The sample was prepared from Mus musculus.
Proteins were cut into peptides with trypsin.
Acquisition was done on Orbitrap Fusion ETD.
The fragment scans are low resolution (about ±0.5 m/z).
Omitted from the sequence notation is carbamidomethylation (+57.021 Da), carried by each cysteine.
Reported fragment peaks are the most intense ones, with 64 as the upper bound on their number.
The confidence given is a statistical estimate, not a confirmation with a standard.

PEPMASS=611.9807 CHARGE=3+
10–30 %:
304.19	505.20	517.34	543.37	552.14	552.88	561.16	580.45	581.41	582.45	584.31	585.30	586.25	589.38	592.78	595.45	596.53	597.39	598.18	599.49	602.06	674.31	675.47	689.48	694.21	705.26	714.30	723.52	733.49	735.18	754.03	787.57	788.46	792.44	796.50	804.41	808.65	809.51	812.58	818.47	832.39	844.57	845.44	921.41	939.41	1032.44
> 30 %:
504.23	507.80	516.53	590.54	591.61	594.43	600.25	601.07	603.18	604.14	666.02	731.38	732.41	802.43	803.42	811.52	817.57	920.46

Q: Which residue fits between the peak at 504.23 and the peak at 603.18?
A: Between the peaks lies a gap of 98.95, matching valine (V), for which the residue mass is 99.07.

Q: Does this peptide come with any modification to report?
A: None.

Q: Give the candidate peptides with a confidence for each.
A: SLDKVMETQAQVDELK
Match confidence: 0.99

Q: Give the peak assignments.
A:
603.18	y5
817.57	y14++
802.43	y7
731.38	y6
516.53	y9++
604.14	y5 isotope
666.02	b12++
504.23	y4
732.41	y6 isotope
543.37	b5 or b10-H2O++
586.25	y5-NH3
674.31	b6
844.57	b15++
585.30	y5-H2O
505.20	y4 isotope
723.52	b13++
1032.44	b9
714.30	b13-H2O++ or y6-NH3

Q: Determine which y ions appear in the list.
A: y4, y5, y6, y7, y9 and y14.

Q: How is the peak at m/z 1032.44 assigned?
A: Peak m/z 1032.44 -> b9: the first 9 residues (SLDKVMETQ), charge 1+.

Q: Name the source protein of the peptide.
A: Vesicle-associated membrane protein 7 (Vamp7, P70280), residues 122 to 137.